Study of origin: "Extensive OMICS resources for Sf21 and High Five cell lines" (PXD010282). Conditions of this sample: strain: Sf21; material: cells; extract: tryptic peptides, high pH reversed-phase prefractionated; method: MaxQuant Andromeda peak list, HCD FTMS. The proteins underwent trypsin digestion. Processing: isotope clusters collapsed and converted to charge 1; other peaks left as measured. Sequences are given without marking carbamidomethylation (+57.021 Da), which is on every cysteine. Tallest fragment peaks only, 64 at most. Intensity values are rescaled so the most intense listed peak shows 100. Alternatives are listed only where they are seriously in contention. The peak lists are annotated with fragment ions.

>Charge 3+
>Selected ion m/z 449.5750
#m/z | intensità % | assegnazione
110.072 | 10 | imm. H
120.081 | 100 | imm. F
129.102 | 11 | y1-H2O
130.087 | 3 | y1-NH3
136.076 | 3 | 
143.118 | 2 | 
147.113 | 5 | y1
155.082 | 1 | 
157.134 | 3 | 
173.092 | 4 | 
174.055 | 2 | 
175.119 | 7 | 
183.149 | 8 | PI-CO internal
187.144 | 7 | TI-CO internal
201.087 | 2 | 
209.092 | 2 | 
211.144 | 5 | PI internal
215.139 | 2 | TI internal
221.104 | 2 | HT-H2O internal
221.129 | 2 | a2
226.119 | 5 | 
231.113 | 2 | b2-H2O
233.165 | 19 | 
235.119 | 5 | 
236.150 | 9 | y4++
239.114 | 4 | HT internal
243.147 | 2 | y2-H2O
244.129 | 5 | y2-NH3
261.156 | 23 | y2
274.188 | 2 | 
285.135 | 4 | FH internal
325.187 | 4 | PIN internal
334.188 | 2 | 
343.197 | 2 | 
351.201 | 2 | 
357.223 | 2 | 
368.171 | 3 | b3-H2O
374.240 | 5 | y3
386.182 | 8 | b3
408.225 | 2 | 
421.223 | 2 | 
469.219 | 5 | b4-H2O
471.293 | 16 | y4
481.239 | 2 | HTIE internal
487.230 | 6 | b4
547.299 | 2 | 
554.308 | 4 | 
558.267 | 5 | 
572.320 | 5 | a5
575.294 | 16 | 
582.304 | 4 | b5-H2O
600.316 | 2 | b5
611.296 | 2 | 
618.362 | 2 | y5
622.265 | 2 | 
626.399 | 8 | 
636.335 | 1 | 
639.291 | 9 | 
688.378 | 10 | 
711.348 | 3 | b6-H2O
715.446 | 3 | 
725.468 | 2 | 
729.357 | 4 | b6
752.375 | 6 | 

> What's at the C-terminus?
Lysine, K.

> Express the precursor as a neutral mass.
By the relation M = (m/z − 1.00728) × 3, M is 1345.703 Da.

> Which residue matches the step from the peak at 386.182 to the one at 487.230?
The peaks are 101.048 apart, matching threonine (T) with residue mass 101.048.

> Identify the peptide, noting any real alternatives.
TFHTIEFPINK
Probability correct: 0.99
Also possible: none